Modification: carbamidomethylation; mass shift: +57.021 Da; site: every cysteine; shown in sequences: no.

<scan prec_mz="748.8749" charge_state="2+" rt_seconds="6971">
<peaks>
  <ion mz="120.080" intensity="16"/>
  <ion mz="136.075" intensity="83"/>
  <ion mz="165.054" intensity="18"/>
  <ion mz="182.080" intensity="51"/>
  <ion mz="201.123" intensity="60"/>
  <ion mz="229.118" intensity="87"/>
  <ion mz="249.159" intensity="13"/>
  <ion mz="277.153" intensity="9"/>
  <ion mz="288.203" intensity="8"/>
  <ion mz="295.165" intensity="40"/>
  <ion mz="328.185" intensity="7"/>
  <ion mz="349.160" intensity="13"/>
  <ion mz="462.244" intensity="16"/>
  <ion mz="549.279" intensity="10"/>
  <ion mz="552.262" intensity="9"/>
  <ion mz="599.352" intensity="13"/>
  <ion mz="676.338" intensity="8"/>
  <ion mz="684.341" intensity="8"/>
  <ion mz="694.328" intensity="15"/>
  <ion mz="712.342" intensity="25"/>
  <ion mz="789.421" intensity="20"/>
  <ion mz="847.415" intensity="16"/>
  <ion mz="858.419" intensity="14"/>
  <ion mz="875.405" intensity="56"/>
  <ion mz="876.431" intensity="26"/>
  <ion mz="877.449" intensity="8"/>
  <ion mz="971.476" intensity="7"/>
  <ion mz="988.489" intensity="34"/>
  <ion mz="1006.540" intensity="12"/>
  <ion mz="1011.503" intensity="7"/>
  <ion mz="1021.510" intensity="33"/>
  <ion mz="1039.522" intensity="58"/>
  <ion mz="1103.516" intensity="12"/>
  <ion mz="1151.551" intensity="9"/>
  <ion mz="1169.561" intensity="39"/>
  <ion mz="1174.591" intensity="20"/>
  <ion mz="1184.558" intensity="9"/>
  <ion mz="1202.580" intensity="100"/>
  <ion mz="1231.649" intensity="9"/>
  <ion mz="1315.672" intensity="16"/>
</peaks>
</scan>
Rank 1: DLVPNHLSYYLY (99%)
Mods: none
Formula: C72H101N15O20
Calculated monoisotopic mass: 1495.7347 Da
Share of listed intensity explained: 70%
Bonds covered: 7 of 11
Protein match: Leucine--tRNA ligase, cytoplasmic (LARS1, Q9P2J5)
Protein positions: 676-687
Protein's organism: Homo sapiens
Neutral mass: 1495.735 Da
Order taken from the database: D1-L2, P4-H6, S8-Y9
What each peak is:
136.075,imm Y
182.080,y1
201.123,a2
229.118,b2
277.153,y2-H2O
295.165,y2
328.185,b3
349.160,int PNH
462.244,int PNHL
549.279,int PNHLS
676.338,b6
712.342,int PNHLSY
789.421,b7
1021.510,b9-H2O
1039.522,b9
1151.551,y9-H2O
1169.561,y9
1174.591,a10
1184.558,b10-H2O
1202.580,b10
1315.672,b11

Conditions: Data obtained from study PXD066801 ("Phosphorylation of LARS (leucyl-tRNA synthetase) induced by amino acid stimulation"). The sample originates from Homo sapiens. Sample details: strain: HEK293T; material: cells; genotype: overexpression of FLAG-tagged LARS; extract: anti-FLAG affinity purification, in-gel digest of LARS band. Proteolytic enzyme: trypsin. Data acquired on Orbitrap Eclipse.